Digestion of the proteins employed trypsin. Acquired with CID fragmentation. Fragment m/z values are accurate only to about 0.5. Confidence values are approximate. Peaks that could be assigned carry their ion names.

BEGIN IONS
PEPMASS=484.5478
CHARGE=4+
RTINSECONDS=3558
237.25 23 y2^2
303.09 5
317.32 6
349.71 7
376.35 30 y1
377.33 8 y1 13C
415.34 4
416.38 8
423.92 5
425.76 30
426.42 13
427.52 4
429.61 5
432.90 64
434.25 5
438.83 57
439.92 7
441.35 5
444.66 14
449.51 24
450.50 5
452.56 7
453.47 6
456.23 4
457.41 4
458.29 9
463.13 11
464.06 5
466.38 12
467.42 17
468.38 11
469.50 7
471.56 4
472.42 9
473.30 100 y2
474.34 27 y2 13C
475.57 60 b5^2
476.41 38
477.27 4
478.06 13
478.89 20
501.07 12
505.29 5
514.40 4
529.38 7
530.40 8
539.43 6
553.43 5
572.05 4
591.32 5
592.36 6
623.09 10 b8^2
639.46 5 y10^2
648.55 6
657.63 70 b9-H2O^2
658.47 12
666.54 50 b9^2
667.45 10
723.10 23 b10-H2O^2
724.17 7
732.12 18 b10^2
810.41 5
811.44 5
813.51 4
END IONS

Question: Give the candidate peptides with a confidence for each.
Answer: [TMT6plex]-K[TMT6plex]APPPPPTSMPK[TMT6plex] (confidence 0.99)

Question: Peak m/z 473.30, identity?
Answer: m/z 473.30, ion y2, the last 2 residues (PK), charge 1+.

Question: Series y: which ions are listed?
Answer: y1, y2 and y10.

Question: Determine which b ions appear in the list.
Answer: b5, b8, b9 and b10.

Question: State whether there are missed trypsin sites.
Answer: 1 missed, following K1.